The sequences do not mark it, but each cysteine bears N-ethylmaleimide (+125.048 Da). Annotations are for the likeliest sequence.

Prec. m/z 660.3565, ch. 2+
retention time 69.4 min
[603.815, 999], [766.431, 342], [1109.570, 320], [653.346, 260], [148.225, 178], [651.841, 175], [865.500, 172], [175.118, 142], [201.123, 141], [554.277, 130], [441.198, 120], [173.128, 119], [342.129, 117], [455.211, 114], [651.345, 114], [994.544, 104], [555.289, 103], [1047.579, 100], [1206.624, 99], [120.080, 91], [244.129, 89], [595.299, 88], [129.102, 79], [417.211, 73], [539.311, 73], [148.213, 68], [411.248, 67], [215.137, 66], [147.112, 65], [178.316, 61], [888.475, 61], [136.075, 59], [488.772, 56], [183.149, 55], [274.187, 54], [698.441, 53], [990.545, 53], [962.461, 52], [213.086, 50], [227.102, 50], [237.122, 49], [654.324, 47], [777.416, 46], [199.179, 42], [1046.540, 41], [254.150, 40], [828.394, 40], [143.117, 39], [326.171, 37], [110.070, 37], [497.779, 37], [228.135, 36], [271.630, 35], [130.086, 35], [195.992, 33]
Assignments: 110.070 (H immonium), 175.118 (y1), 183.149 (a2), 213.086 (internal-PD), 228.135 (internal-IN), 274.187 (y2), 326.171 (b3), 342.129 (internal-PDE), 411.248 (y3), 441.198 (internal-PDEV), 455.211 (b4), 488.772 (y8-18^2+), 497.779 (y8^2+), 539.311 (y4), 554.277 (b5), 555.289 (y9^2+), 595.299 (y10-17^2+), 603.815 (y10^2+), 651.345 (precursor-18^2+), 651.841 (precursor-17^2+), 653.346 (y5), 766.431 (y6), 865.500 (y7), 994.544 (y8), 1046.540 (b9), 1109.570 (y9), 1206.624 (y10)
Best match: LPDEVINQHVR (99%)
Error: -0.7 ppm; Bonds covered: 10 of 10; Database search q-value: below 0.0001; Observed mass: 1318.698 Da; Cleavage: one end was not made by the enzyme

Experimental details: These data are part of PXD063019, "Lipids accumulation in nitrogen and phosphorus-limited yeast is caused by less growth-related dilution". Organisms in this study: Yarrowia lipolytica and Rhodotorula toruloides. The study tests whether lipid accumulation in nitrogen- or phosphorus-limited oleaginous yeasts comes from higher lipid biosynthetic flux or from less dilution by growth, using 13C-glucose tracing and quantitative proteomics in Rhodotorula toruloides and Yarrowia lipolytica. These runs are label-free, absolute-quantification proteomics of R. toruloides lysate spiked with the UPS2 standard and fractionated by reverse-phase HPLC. Recorded for this sample: strain: IFO0880; material: cells; method: label-free data-dependent acquisition, Orbitrap Fusion Lumos. The proteins had been digested by trypsin. Fragmentation by HCD.